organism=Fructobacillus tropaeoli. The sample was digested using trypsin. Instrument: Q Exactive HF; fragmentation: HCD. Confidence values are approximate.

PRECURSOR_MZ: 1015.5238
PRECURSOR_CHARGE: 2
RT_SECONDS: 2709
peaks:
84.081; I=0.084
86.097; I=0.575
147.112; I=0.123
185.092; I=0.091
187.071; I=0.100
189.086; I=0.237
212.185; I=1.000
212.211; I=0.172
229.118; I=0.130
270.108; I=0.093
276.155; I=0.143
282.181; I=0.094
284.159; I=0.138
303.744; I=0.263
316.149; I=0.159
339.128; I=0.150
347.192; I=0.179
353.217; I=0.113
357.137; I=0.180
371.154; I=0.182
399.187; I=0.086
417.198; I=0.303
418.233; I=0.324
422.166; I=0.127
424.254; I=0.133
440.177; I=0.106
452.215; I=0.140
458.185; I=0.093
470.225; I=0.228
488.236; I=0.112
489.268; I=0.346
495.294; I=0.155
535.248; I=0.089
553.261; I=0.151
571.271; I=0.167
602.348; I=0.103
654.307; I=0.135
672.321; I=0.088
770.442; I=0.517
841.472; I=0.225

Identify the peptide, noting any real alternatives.
1) TSIDATTSQANVAPALAAAEK (prob. 99%)

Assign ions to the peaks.
84.08 [Imm-K-NH3]; 86.10 [Imm-L/I]; 147.11 [y1]; 187.07 [int(DA)]; 189.09 [b2]; 229.12 [int(ID)]; 276.16 [y2]; 282.18 [int(PAL)]; 284.16 [b3-H2O]; 316.15 [int(SID)]; 347.19 [y3]; 353.22 [int(APAL)]; 399.19 [b4-H2O]; 417.20 [b4]; 418.23 [y4]; 424.25 [int(PALAA)]; 470.23 [b5-H2O]; 488.24 [b5]; 489.27 [y5]; 495.29 [int(PALAAA)]; 571.27 [b6-H2O]; 602.35 [y6]; 672.32 [b7-H2O]; 770.44 [y8]; 841.47 [y9]

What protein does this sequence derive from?
Exopolysaccharide export protein/domain GumC/Wzc1 (GumC) (R53137_KAKDMLNK_00104, A0ABN9YNG7), residues 2228 to 2248.

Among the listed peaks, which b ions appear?
b2, b4 and b5.

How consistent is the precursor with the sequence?
The m/z calculates to 1015.5237, so the error is +0.1 ppm.